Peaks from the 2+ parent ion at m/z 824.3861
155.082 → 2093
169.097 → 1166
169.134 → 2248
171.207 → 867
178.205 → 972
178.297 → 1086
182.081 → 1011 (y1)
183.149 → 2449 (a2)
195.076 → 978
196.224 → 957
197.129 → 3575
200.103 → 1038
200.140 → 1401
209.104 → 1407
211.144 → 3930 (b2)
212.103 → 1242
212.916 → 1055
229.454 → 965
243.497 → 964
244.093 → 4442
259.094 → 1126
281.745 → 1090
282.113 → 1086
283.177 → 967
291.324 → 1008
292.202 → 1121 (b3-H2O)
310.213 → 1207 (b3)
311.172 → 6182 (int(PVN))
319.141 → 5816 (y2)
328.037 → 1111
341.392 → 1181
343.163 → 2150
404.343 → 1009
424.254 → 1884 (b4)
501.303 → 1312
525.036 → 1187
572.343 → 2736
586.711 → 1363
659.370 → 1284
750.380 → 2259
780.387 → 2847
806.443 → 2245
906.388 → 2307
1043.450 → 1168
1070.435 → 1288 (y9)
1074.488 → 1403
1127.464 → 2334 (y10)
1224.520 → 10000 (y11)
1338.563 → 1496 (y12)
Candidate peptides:
1. IPVNPGYTESEAAHY	confident
Modifications: none | Chemical formula: C74H106N18O25 | Error: -0.0 ppm | Share of listed intensity explained: 40% | Cleavages seen: 7 of 14 | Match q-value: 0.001 | Source protein: Fatty Acid CoA Synthetase family (acs-11, Q20264) | Location: 100-114 | Species: Caenorhabditis elegans | Observed mass: 1646.758 Da

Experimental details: The sample comes from Caenorhabditis elegans. The sample: strain: syp-4::ha(ie29); gfp::cosa-1(meIs8); genotype: HA-tagged SYP-4, GFP-tagged COSA-1; material: meiotic nuclei from germline; time: young adult (48 hours after L1); medium: peptone-enriched nematode growth medium with E. coli OP50; treatment: bait: anti-HA antibody (SYP-4::HA); extract: anti-HA immunoprecipitation, in-gel digestion. Proteolysis was carried out with chymotrypsin.